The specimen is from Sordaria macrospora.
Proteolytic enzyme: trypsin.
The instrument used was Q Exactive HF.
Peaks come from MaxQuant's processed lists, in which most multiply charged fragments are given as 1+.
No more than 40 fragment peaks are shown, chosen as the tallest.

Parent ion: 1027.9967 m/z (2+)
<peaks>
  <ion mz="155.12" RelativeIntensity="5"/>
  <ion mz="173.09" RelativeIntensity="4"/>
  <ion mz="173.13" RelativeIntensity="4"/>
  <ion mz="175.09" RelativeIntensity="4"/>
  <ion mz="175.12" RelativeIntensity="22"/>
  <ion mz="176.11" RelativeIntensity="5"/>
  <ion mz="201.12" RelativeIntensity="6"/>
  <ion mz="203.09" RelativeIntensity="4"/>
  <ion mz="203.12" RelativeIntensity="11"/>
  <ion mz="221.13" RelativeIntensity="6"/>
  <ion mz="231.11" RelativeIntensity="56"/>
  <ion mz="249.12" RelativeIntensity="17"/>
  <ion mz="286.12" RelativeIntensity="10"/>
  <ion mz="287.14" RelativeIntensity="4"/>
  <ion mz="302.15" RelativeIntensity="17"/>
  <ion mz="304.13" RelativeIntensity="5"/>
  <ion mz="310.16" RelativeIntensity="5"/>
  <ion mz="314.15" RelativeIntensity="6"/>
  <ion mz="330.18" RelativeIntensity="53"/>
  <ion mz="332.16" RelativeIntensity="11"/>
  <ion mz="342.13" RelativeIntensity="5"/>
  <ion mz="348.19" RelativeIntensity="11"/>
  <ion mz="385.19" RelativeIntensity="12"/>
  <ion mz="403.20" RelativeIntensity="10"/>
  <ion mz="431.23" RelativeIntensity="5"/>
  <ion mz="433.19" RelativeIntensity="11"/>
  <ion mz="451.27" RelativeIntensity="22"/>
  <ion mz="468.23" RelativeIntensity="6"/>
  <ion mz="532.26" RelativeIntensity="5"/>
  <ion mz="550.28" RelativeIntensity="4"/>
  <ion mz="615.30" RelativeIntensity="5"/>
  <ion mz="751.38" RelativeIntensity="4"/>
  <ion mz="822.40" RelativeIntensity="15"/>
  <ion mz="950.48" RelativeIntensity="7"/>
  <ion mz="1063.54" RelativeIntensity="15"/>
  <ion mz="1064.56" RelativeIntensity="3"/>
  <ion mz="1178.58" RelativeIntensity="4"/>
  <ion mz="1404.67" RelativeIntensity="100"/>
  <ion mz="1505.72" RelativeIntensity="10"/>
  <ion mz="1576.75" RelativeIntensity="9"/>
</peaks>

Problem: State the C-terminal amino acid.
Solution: Arginine (R).

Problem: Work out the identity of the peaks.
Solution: 175.12: y1 +R, 451.27: y3 +YI, 751.38: y6 +NAD, 822.40: y7 +A, 950.48: y8 +Q, 1063.54: y9 +L, 1178.58: y10 +D, 1404.67: y12 +PE, 1505.72: y13 +T, 1576.75: y14 +A, 249.12: b2 +FT, 348.19: b3 +V, 550.28: b5 +MA, 231.11: b2-H2O, 330.18: b3-H2O, 532.26: b5-H2O, 221.13: a2, 173.09: internal AT, 173.13: internal TV-CO, 175.09: internal MA-CO, 201.12: internal TV, 203.09: internal MA, 286.12: internal MAT-H2O, 302.15: internal VMA, 304.13: internal MAT, 314.15: internal TVM-H2O, 332.16: internal TVM, 342.13: internal PED

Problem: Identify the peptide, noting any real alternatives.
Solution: FTVMATPEDLQANADYIR - very strong

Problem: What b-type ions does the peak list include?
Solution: b2, b3 and b5.